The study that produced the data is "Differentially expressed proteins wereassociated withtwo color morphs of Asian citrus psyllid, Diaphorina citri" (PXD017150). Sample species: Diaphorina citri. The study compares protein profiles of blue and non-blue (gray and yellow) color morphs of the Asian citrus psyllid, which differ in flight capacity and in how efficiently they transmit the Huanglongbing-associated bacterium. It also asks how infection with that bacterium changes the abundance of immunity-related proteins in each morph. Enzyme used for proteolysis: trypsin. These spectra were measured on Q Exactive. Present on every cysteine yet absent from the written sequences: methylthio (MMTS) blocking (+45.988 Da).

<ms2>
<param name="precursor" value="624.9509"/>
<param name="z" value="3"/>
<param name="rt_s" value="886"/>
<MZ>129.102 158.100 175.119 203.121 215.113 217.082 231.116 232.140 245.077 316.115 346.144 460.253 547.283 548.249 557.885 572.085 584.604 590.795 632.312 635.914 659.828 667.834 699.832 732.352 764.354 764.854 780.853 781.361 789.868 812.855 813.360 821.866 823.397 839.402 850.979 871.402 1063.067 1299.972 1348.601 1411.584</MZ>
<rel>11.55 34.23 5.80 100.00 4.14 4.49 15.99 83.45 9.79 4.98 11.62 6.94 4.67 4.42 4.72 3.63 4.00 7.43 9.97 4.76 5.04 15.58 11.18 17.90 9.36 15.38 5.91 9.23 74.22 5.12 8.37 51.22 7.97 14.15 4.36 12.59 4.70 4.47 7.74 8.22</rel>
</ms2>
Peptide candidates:
- MVDEAM[Oxidation]SNRPHEIDGR (prob. 99%)
Modifications: oxidation on M6 | Share of listed intensity explained: 78% | Backbone bonds with an ion: 9 of 15 | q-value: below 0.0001
Peak identities: 175.119 is y1+; 232.140 is y2+; 460.253 is y4+; 547.283 is y9++; 590.795 is y10++; 699.832 is y12++; 764.354 is y13++; 821.866 is y14++; 548.249 is y14+++; 871.402 is y15++; 231.116 is b2+; 346.144 is b3+; 215.113 is y2-NH3+; 667.834 is y12-CH4SO++; 732.352 is y13-CH4SO++; 789.868 is y14-CH4SO++; 813.360 is y14-NH3++; 839.402 is y15-CH4SO++; 203.121 is a2+; 217.082 is DE-CO internal; 245.077 is DE internal; 316.115 is DEA internal; 764.854 is y13++ isotope